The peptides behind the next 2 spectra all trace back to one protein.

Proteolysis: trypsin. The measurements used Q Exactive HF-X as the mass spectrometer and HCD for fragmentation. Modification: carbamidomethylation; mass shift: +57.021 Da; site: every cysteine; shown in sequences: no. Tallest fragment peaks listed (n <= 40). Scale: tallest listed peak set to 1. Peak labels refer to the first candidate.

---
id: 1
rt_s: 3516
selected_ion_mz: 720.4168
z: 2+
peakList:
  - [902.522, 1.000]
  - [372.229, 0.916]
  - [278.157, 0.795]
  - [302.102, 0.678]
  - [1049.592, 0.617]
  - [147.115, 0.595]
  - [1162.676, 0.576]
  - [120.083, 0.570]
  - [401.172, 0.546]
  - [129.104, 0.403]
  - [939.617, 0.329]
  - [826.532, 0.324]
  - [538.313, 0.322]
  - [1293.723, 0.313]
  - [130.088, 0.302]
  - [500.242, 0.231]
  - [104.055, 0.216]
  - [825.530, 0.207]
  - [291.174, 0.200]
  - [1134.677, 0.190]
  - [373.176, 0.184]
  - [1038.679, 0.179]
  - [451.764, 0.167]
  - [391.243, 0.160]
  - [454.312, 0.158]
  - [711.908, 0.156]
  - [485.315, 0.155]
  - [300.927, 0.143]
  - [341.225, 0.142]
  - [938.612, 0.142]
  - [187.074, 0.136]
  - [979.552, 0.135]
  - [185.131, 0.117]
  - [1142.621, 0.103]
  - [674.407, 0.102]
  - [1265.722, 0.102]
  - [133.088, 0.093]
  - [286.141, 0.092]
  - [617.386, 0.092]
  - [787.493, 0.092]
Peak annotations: 104.055 = imm(M), 120.083 = imm(F), 129.104 = y_1-H2O, 130.088 = y_1-NH3, 147.115 = y_1, 185.131 = IA internal, 278.157 = y_2, 286.141 = GID internal, 391.243 = y_3, 451.764 = b_8 2+, 538.313 = y_4, 617.386 = b_5, 674.407 = b_6, 711.908 = precursor-NH3 2+, 787.493 = b_7, 902.522 = b_8, 1049.592 = b_9, 1134.677 = a_10, 1162.676 = b_10, 1265.722 = y_11-H2O, 1293.723 = b_11
Best hit: RIALYGIDFLMK (confidence 0.99)
Likely co-fragmented peptide: DADVVIGAVLIPGAK, 2+, precursor 719.43. Ions: 187.074 = b_2, 302.102 = b_3, 372.229 = y_4, 401.172 = b_4, 485.315 = y_5, 500.242 = b_5, 825.530 = y_9, 938.612 = y_10

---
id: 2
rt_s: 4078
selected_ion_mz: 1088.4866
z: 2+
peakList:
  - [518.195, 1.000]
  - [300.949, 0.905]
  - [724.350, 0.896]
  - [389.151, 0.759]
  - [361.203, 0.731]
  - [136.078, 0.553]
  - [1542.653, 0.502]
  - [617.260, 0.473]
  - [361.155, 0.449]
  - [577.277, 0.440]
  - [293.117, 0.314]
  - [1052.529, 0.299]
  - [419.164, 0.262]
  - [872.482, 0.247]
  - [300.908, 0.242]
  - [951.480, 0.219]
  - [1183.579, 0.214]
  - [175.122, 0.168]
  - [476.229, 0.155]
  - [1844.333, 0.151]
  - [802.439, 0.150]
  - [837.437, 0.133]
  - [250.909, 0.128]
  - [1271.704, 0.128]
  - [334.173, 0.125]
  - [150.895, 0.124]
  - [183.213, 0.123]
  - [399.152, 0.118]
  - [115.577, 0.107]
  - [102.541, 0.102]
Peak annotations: 136.078 = imm(Y), 175.122 = y_1, 293.117 = YE internal, 361.203 = y_2, 389.151 = b_4-NH3, 476.229 = y_3, 518.195 = b_5-NH3, 577.277 = y_4, 617.260 = b_6-NH3, 724.350 = y_5, 837.437 = y_6, 951.480 = y_7, 1052.529 = y_8, 1183.579 = y_9
Best hit: ANGYEVDDEMTNIFTDWR (confidence 0.99)

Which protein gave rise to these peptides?
Formate acetyltransferase (pflB, A0AAW8RFT6, Carnobacterium divergens).

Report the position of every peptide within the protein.
ANGYEVDDEMTNIFTDWR (117-134), RIALYGIDFLMK (176-187).

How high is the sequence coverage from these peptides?
30 of 748 residues covered (4%).